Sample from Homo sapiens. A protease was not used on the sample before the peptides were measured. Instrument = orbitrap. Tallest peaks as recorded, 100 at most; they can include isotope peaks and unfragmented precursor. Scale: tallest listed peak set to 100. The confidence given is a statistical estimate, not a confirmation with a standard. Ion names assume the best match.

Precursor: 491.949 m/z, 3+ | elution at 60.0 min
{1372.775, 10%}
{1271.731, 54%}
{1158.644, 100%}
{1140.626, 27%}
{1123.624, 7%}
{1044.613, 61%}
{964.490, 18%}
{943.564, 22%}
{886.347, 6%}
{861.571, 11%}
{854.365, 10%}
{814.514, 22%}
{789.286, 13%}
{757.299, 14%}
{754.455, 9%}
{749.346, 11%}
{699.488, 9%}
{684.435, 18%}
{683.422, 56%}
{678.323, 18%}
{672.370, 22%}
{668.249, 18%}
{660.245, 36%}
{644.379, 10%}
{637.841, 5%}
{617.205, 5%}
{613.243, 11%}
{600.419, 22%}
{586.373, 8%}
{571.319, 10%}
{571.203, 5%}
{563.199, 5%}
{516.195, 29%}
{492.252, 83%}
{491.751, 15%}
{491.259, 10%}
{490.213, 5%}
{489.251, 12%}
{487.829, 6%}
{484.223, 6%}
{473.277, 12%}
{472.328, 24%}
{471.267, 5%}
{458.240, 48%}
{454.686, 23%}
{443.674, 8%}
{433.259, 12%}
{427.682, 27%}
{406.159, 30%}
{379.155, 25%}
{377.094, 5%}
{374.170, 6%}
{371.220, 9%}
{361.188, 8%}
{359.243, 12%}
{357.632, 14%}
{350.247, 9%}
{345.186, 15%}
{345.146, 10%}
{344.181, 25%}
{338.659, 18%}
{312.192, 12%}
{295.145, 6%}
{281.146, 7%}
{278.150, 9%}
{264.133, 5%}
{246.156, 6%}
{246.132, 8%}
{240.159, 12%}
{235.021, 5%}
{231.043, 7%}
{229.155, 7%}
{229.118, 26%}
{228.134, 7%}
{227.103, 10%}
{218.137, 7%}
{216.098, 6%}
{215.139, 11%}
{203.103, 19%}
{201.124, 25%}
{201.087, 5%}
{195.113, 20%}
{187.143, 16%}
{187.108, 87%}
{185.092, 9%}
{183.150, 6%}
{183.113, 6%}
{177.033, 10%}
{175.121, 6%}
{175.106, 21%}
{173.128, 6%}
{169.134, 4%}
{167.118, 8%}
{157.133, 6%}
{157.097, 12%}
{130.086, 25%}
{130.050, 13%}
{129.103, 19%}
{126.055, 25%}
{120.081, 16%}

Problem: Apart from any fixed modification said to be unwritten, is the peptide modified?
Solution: The answer is no.

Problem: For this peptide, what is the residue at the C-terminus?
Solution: Arginine (R).

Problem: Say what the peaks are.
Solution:
175.121,y(1)
246.156,y(2)
359.243,y(3)
472.328,y(4)
600.419,y(5)
699.488,y(6)
350.247,y(6)(2+)
814.514,y(7)
943.564,y(8)
1044.613,y(9)
1158.644,y(10)
1271.731,y(11)
1372.775,y(12)
203.103,b(2)
1140.626,y(10)-H2O
571.319,y(10)-NH3(2+)
185.092,b(2)-H2O
175.106,a(2)

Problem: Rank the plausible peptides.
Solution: TTINTEDVKLLAR
Certainty: secure
Close rivals: none found

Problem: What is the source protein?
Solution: Centromere protein S (CENPS, Q8N2Z9), residues 75 to 87.

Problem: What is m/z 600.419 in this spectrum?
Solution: Peak at m/z 600.419, assigned y(5): the last 5 residues (KLLAR), charge 1+.

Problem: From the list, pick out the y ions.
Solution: y1, y2, y3, y4, y5, y6, y7, y8, y9, y10, y11 and y12.

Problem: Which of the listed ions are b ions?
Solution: b2.